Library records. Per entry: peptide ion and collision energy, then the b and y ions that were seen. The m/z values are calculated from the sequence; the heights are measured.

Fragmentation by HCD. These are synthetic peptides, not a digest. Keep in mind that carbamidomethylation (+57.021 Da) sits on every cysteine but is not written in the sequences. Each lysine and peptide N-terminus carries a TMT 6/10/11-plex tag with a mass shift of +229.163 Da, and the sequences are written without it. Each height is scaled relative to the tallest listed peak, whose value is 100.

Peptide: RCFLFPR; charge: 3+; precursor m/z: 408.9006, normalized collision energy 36
(136.589,4) y2++
(175.119,100) y1+
(193.639,38) b1++
(210.124,6) y3++
(272.172,92) y2+
(273.655,29) b2++
(347.189,46) b3++
(386.271,15) b1+
(403.731,67) b4++
(419.240,89) y3+
(477.265,39) b5++
(532.324,58) y4+
(546.302,1) b2+
(679.393,23) y5+
(693.370,7) b3+
(806.454,14) b4+
(839.423,18) y6+
(953.523,3) b5+

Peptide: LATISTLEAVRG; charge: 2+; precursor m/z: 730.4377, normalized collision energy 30
(232.140,5) y2+
(343.254,100) b1+
(402.246,61) y4+
(414.291,53) b2+
(515.339,38) b3+
(531.289,6) y5+
(628.423,30) b4+
(644.373,10) y6+
(692.922,46) b11++
(715.455,21) b5+
(745.420,15) y7+
(816.503,25) b6+
(832.452,39) y8+
(929.587,11) b7+
(945.536,23) y9+
(1046.584,33) y10+
(1058.630,31) b8+
(1117.621,77) y11+
(1129.667,12) b9+

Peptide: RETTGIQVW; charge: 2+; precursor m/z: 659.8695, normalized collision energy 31
(205.097,13) y1+
(304.166,7) y2+
(386.271,1) b1+
(387.719,3) b5++
(444.261,7) b6++
(508.290,100) b7++
(515.314,1) b2+
(557.825,30) b8++
(774.431,4) b5+
(887.515,12) b6+
(1015.573,22) b7+
(1114.642,6) b8+

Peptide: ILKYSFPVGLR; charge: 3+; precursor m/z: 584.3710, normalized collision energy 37
(175.119,100) y1+
(271.176,13) y5++
(288.203,5) y2+
(343.254,39) b1+
(345.224,8) y3+
(407.302,30) b3++
(444.293,3) y4+
(456.338,13) b2+
(488.833,22) b4++
(532.349,60) b5++
(541.346,36) y5+
(605.884,99) b6++
(648.387,18) y9++
(654.410,10) b7++
(688.414,11) y6+
(703.944,27) b8++
(704.929,51) y10++
(732.455,49) b9++
(775.446,16) y7+
(788.997,18) b10++
(938.509,17) y8+
(1063.692,2) b5+
(1210.760,3) b6+